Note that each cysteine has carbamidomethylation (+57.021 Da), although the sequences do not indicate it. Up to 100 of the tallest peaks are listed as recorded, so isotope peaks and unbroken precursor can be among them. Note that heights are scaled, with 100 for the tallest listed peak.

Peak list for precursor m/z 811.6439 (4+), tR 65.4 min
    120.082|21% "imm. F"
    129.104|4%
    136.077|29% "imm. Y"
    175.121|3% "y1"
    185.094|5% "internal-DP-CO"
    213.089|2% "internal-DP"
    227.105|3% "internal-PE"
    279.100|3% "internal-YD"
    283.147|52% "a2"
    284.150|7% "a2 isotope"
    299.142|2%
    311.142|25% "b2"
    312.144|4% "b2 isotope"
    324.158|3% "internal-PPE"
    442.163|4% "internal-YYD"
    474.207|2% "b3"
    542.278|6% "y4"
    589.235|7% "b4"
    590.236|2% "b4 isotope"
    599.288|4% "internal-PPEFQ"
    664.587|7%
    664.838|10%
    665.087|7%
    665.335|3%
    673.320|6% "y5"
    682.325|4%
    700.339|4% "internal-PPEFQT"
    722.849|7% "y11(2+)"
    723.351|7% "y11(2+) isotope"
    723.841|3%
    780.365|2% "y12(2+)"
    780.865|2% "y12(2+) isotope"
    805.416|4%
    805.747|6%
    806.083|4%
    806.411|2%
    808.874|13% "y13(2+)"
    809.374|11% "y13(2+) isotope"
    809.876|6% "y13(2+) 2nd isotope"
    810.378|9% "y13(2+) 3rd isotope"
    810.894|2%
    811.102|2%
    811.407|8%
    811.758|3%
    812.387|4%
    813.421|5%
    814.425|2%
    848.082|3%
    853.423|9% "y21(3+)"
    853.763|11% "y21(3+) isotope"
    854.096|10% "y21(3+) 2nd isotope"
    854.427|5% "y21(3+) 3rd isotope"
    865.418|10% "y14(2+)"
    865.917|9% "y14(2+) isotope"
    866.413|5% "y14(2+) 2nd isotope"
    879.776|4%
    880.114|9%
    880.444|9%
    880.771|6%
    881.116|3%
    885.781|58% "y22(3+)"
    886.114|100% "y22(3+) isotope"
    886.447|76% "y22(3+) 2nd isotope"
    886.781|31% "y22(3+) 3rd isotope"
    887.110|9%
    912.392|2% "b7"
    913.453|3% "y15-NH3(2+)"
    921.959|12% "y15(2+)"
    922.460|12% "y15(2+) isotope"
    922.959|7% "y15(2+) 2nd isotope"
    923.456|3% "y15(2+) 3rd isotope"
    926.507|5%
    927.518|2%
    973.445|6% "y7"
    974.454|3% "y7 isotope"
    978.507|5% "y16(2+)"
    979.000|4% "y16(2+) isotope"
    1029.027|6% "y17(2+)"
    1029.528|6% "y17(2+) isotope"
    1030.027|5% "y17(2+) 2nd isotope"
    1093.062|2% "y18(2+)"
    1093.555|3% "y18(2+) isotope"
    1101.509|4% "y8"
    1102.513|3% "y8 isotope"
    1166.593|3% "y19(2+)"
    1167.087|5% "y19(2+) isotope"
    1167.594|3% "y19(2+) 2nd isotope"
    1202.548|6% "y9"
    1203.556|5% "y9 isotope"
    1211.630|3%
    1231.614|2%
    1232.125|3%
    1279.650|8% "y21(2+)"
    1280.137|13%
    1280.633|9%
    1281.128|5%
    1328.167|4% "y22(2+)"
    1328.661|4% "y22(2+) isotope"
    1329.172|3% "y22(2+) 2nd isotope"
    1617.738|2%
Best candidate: FYYDPPEFQTIIIGDNKTQYHMGYFR (99%)
Mods: none | Monoisotopic mass: 3242.5172 Da | Precursor mass error: +9.0 ppm | Share of listed intensity explained: 80% | Bonds covered: 19 of 25 | From protein: Histone PARylation factor 1 (HPF1, Q9NWY4) | Taxon: Homo sapiens | Observed mass: 3242.546 Da

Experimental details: In terms of species, the sample is from Homo sapiens. Peptides were produced with trypsin as the protease. For these spectra the fragmentation method was HCD.